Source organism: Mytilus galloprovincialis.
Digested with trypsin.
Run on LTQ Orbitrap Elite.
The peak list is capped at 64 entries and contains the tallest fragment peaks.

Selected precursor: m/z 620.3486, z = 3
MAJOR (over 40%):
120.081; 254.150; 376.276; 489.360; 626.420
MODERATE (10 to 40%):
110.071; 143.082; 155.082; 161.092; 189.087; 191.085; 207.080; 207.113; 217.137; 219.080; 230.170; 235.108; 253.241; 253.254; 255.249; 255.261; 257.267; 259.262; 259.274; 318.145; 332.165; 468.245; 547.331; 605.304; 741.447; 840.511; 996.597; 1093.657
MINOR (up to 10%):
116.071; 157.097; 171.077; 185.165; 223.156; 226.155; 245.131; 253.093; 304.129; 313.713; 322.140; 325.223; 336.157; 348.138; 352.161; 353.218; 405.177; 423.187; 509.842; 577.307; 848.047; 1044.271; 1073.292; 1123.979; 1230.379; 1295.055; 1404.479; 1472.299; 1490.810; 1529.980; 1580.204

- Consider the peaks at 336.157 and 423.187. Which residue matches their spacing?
  A gap of 87.030 fits serine (S), residue mass 87.032.

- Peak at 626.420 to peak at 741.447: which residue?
  The peaks are 115.027 apart, matching aspartate (D) with residue mass 115.027.

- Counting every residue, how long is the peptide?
  Peptide length = 15 residues.

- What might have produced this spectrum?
  TSFSMLVPGVVDHLK[TMT6plex]
Probability: 99%
Alternative assignments: none

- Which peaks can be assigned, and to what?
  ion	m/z
H immonium	110.071
F immonium	120.081
int(PG)	155.082
int(GV)	157.097
a2	161.092
b2-H2O	171.077
b2	189.087
int(SM-CO)	191.085
int(SF-CO)	207.113
int(ML-CO)	217.137
int(SM)	219.080
intact tag	230.170
int(SF)	235.108
int(ML)	245.131
int(DH)	253.093
int(VPG)	254.150
int(SFS-H2O)	304.129
y3++	313.713
b3-H2O	318.145
int(SFS)	322.140
int(SML)	332.165
b3	336.157
int(VDH)	352.161
int(VPGV)	353.218
y1	376.276
b4-H2O	405.177
b4	423.187
int(PGVVD)	468.245
y2	489.360
y8++	547.331
int(PGVVDH)	605.304
y3	626.420
y4	741.447
y5	840.511
y7	996.597
y8	1093.657

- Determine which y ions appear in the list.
  y1, y2, y3, y4, y5, y7 and y8.

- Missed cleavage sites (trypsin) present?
  It has none.